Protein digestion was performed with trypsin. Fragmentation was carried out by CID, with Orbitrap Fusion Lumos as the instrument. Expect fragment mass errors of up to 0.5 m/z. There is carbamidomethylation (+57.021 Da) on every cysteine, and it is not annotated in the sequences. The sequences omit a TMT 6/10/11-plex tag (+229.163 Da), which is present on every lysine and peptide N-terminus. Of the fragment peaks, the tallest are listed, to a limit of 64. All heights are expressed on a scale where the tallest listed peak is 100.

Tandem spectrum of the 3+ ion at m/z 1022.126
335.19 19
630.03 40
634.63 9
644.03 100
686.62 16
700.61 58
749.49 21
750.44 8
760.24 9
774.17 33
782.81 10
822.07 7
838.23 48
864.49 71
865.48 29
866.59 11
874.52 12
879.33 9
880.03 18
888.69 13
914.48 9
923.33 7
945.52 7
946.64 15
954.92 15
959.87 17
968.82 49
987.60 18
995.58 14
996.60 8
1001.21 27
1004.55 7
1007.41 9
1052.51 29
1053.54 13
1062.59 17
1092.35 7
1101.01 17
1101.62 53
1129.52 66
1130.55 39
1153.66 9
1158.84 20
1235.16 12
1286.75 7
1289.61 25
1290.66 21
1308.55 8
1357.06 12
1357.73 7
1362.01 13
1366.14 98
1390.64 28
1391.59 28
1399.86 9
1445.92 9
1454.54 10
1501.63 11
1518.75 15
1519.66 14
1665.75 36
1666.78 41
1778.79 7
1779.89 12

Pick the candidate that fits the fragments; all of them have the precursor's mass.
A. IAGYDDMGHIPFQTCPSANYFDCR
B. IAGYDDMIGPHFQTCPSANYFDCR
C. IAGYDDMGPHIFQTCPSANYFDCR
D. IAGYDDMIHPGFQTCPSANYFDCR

Choice C (IAGYDDMGPHIFQTCPSANYFDCR).

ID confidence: 99%
Fragment annotation: 335.19 -> y2, 644.03 -> b10^2, 700.61 -> b11^2, 749.49 -> b5, 750.44 -> b5 13C, 760.24 -> y5 or y12^2, 774.17 -> b12^2, 838.23 -> b13^2, 864.49 -> b6, 865.48 -> b6 13C, 874.52 -> y6, 888.69 -> b14^2, 945.52 -> y7, 968.82 -> b15^2, 995.58 -> b7, 996.60 -> b7 13C, 1007.41 -> y16^2, 1052.51 -> b8, 1053.54 -> b8 13C, 1101.01 -> y18^2, 1129.52 -> y9, 1130.55 -> y9 13C, 1158.84 -> y19^2, 1286.75 -> b10, 1289.61 -> y10, 1290.66 -> y10 13C, 1308.55 -> b21^2, 1362.01 -> y23^2, 1390.64 -> y11, 1391.59 -> y11 13C, 1399.86 -> b11, 1445.92 -> b23^2, 1501.63 -> y12-NH3, 1518.75 -> y12, 1519.66 -> y12 13C, 1665.75 -> y13, 1666.78 -> y13 13C, 1778.79 -> y14